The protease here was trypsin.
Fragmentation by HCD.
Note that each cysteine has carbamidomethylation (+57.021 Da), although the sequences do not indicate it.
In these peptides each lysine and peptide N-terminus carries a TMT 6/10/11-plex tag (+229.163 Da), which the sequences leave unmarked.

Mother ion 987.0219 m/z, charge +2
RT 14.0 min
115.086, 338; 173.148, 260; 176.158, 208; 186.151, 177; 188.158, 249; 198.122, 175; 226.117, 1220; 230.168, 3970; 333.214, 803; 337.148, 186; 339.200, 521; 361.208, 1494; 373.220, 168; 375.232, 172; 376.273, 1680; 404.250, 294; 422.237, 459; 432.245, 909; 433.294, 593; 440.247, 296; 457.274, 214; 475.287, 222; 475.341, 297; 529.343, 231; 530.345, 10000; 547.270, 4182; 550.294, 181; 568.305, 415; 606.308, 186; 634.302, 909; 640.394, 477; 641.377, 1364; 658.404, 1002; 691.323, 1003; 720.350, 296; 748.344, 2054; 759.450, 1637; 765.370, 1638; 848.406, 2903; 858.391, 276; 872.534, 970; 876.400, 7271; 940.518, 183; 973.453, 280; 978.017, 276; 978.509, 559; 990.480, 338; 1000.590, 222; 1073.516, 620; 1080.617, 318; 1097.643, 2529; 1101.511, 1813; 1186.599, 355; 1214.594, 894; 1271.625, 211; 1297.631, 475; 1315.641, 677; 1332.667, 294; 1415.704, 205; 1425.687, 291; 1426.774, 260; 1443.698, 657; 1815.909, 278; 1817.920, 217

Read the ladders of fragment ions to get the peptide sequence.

Precursor m/z 987.0219, charge 2+, neutral mass 1972.029 Da.

Reading the y ions from the C-terminus, with water plus a proton (19.018) as the start:
y1 376.273: +357.255 = K(+229.16)
y2 433.294: +57.021 = G
y3 530.345: +97.051 = P
y4 658.404: +128.059 = Q
y5 759.450: +101.046 = T
y6 872.534: +113.084 = L/I
y7 1000.590: +128.056 = Q
y8 1097.643: +97.053 = P
y 1426.774: +329.131 = a stretch that the mass alone does not identify
Subtracting the last y ion from MH+: 546.26 = a stretch that the mass alone does not identify

b ions in order from the N-terminus, measured from a proton (1.007):
b1 361.208: +360.201 = M with the terminal +229.16
b2 432.245: +71.037 = A
b3 547.270: +115.025 = D
b4 634.302: +87.032 = S
b5 691.323: +57.021 = G
b6 748.344: +57.021 = G
b7 876.400: +128.056 = Q
b8 973.453: +97.053 = P
b9 1101.511: +128.058 = Q
b10 1214.594: +113.083 = L/I
b11 1315.641: +101.047 = T
b12 1443.698: +128.057 = Q
From the final b ion to the full peptide (MH+, water subtracted): 511.33 = a stretch that the mass alone does not identify

It matches MADSGGQPQLTQPGK, which is 1972.045 Da by calculation. The masses do not tell L from I, so that choice is not read from the ladders.

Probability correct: 0.99
Interpreted peaks: int. QP-28 (198.12), int. QP (226.12), cleaved tag (230.17), a1 (333.21), int. PQL (339.20), b1 (361.21), y1 (376.27), a2 (404.25), b2 (432.25), y2 (433.29), int. PQLT (440.25), y3 (530.35), b3 (547.27), int. PQLTQ (568.31), a4 (606.31), b4 (634.30), y4-18 (640.39), y4-17 (641.38), y4 (658.40), b5 (691.32), a6 (720.35), b6 (748.34), y5 (759.45), a7 (848.41), b7-18 (858.39), y6 (872.53), b7 (876.40), b8 (973.45), p-18^2 (978.02), p-17^2 (978.51), y7 (1000.59), a9 (1073.52), y8-17 (1080.62), y8 (1097.64), b9 (1101.51), a10 (1186.60), b10 (1214.59), b11-18 (1297.63), b11 (1315.64), a12 (1415.70), b12-18 (1425.69), y12 (1426.77), b12 (1443.70)